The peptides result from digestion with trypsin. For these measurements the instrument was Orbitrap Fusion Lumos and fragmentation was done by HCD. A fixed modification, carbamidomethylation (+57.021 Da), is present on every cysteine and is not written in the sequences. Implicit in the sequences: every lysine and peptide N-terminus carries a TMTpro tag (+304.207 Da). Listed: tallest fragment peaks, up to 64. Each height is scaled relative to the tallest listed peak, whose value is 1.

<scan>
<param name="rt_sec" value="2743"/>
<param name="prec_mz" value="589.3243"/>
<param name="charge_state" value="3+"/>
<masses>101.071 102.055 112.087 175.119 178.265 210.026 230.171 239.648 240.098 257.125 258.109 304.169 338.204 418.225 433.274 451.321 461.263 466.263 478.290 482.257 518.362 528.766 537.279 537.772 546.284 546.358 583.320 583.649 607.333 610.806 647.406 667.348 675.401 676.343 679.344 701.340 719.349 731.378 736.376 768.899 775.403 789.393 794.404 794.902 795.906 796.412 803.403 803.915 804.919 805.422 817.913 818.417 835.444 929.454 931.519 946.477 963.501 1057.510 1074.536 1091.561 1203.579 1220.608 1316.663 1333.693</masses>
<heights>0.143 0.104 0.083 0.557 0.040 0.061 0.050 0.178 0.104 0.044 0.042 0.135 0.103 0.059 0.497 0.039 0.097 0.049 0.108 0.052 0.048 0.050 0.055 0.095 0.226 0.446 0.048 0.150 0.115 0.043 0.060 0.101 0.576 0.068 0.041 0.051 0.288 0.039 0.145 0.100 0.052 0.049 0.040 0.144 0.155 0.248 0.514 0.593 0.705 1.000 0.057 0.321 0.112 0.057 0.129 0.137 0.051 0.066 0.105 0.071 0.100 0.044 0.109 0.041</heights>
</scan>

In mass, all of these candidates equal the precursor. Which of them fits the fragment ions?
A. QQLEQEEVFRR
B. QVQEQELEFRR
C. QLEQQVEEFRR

(C)
Matches among the b and y ions: 12 for A, 9 for B and 20 for C.

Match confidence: secure, 99%
Peaks accounted for: 175.119 = y1, 478.290 = y3, 239.648 = y3^2+, 607.333 = y4, 304.169 = y4^2+, 736.376 = y5, 835.444 = y6, 418.225 = y6^2+, 963.501 = y7, 482.257 = y7^2+, 1091.561 = y8, 546.284 = y8^2+, 1220.608 = y9, 610.806 = y9^2+, 1333.693 = y10, 667.348 = y10^2+, 433.274 = b1, 546.358 = b2, 675.401 = b3, 931.519 = b5, 461.263 = y3-NH3, 719.349 = y5-NH3, 818.417 = y6-NH3, 946.477 = y7-NH3, 1074.536 = y8-NH3, 537.279 = y8-H2O^2+, 537.772 = y8-NH3^2+, 1203.579 = y9-NH3, 1316.663 = y10-NH3, 518.362 = a2, 647.406 = a3, 583.320 = p-H2O^3+, 583.649 = p-NH3^3+, 240.098 = int EQ-H2O, 257.125 = int QQ, 258.109 = int EQ, 101.071 = immonium Q, 102.055 = immonium E, 112.087 = immonium R-NH3